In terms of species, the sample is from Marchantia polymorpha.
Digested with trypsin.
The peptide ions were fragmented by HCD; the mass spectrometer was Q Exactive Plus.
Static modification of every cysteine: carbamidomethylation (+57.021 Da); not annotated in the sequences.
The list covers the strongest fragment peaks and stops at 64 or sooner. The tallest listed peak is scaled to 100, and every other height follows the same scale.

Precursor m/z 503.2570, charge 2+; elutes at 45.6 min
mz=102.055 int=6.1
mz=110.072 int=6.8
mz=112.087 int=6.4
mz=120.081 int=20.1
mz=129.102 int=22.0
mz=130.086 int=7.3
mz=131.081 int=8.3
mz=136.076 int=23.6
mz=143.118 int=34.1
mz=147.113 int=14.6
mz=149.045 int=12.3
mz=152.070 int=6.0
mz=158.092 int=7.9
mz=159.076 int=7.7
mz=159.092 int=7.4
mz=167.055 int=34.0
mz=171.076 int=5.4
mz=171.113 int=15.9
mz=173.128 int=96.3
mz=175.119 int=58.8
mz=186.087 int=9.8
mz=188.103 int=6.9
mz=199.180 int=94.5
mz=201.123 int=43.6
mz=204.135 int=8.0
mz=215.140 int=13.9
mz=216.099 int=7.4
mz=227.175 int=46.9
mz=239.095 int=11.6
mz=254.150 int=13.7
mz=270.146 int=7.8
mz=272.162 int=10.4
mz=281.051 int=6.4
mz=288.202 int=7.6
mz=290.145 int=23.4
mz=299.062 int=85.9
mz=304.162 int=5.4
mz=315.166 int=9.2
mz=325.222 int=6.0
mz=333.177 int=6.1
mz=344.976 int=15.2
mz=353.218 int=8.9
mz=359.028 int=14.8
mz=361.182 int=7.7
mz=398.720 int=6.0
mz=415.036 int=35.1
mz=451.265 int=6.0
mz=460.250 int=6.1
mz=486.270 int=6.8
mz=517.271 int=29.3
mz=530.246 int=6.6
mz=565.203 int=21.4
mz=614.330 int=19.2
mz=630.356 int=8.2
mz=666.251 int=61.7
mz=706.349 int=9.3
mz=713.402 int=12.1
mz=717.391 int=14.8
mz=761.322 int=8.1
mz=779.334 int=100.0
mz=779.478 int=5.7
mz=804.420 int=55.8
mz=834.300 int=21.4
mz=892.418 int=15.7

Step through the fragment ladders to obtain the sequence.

The precursor at m/z 503.2570 with charge 2+ has a neutral mass of 1004.499 Da.

The y ions, taken from the C-terminus, build up from water plus a proton (19.018):
y1 175.119: +156.101 = R
y2 290.145: +115.026 = D
y4 565.203: +275.058 = a gap that fits C(+57.02) + D (order open)
y5 666.251: +101.048 = T
y6 779.334: +113.083 = L/I
y7 892.418: +113.084 = L/I
From the final y ion to the full peptide (MH+): 113.09 = L/I

So far the sequence reads LLLT(275.058 Da)DR, with masses in place of the unread parts. I and L are not distinguished.

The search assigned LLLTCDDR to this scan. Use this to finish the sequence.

275.058: C[+57.0215]D, 275.058 by calculation
Total: 1004.496 Da calculated, 1004.499 Da from the precursor.

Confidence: 99%
Marked peaks: 175.119 -> y1, 290.145 -> y2, 565.203 -> y4, 666.251 -> y5, 779.334 -> y6, 892.418 -> y7, 227.175 -> b2, 158.092 -> y1-NH3, 761.322 -> y6-H2O, 199.180 -> a2, 112.087 -> Imm-R-NH3